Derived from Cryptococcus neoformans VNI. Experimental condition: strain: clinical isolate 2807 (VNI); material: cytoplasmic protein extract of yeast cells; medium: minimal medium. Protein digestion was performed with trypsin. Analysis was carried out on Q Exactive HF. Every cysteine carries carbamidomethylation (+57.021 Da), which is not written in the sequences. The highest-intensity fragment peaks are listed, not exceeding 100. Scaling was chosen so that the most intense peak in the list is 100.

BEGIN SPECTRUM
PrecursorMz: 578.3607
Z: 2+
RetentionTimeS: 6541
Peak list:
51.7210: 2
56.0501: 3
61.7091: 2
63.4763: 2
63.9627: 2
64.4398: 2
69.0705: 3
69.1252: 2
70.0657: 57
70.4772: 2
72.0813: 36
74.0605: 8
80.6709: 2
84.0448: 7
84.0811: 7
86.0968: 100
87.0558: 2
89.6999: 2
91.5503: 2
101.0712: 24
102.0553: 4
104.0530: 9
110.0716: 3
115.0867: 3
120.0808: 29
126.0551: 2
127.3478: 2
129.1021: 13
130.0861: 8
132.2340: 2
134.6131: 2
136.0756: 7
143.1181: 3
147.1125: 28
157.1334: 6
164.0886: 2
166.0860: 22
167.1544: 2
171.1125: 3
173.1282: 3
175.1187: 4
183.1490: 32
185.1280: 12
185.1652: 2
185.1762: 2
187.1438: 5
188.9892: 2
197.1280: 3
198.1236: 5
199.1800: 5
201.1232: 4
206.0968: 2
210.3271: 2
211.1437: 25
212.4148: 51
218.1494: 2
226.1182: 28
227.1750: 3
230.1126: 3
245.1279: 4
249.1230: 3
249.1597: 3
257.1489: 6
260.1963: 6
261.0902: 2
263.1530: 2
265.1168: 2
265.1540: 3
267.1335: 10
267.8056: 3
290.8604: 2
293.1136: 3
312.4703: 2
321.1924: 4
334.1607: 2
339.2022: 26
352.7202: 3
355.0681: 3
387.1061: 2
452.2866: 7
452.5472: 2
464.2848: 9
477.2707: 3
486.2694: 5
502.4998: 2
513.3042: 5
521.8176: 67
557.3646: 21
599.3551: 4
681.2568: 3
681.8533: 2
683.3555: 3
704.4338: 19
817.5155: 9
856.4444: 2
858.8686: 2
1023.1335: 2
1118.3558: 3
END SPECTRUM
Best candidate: LPQIFPSLIK - 99%
Modified residues: none | Chemical formula: C57H94N12O13 | Error: +0.4 ppm | Matched intensity: 65% | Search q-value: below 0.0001 | Protein match: acetylornithine transaminase (CNAG_00622, J9VM27) | Organism: Cryptococcus neoformans | Precursor neutral mass: 1154.707 Da | Order taken from the database: P6-L8
Labelled peaks: 70.0657 imm. P | 84.0448 imm. Q-NH3 | 84.0811 imm. K-NH3 | 86.0968 imm. L/I | 101.0712 imm. Q | 120.0808 imm. F | 129.1021 y1-H2O | 130.0861 y1-NH3 | 147.1125 y1 | 173.1282 int SL-CO | 183.1490 a2 | 198.1236 int PQ-CO | 199.1800 int LI-CO | 201.1232 int SL | 211.1437 b2 | 226.1182 int PQ | 227.1750 int LI | 245.1279 int FP | 260.1963 y2 | 321.1924 b3-H2O | 339.2022 b3 | 352.7202 y6^2 | 452.2866 b4 | 464.2848 y8-H2O^2 | 486.2694 int PQIF | 513.3042 y9-NH3^2 | 521.8176 y9^2 | 557.3646 y5 | 599.3551 b5 | 704.4338 y6 | 817.5155 y7